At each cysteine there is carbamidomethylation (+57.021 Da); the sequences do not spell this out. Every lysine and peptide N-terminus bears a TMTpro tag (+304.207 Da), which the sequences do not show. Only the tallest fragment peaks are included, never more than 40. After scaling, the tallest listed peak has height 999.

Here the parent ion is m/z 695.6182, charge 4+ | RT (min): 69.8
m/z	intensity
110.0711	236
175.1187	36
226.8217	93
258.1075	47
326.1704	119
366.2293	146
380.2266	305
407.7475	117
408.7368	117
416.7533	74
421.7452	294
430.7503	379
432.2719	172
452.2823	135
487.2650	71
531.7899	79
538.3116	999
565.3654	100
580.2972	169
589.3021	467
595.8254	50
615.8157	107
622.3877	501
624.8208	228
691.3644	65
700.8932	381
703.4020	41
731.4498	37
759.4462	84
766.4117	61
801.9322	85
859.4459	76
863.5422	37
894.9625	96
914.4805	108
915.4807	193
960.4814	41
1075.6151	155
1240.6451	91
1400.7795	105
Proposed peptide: FIGHTMADAMPLDPDKNAAR (confidence 99%)
PTMs: only the fixed ones; Formula: C109[13C]14H197N29[15N]4O35S2; Matched intensity: 85%; Bonds covered: 14 of 19
Fragment ions: Imm-H = 110.0711 | y1 = 175.1187 | ADA internal = 258.1075 | PLD internal = 326.1704 | b4++ = 380.2266 | b5-H2O++ = 421.7452 | b5++ = 430.7503 | y5++ = 432.2719 | b1 = 452.2823 | b6-H2O++ = 487.2650 | b7++ = 531.7899 | y7++ = 538.3116 | b2 = 565.3654 | b8-H2O++ = 580.2972 | b8++ = 589.3021 | y8++ = 595.8254 | b9-H2O++ = 615.8157 | b3 = 622.3877 | b9++ = 624.8208 | precursor-NH3++++ = 691.3644 | y10++ = 700.8932 | a4 = 731.4498 | b4 = 759.4462 | y11++ = 766.4117 | y12++ = 801.9322 | y13++ = 859.4459 | y5 = 863.5422 | y14++ = 894.9625 | y15++ = 960.4814 | y7 = 1075.6151 | y10 = 1400.7795

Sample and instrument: The enzyme used for digestion was trypsin. The data come from Orbitrap Fusion Lumos.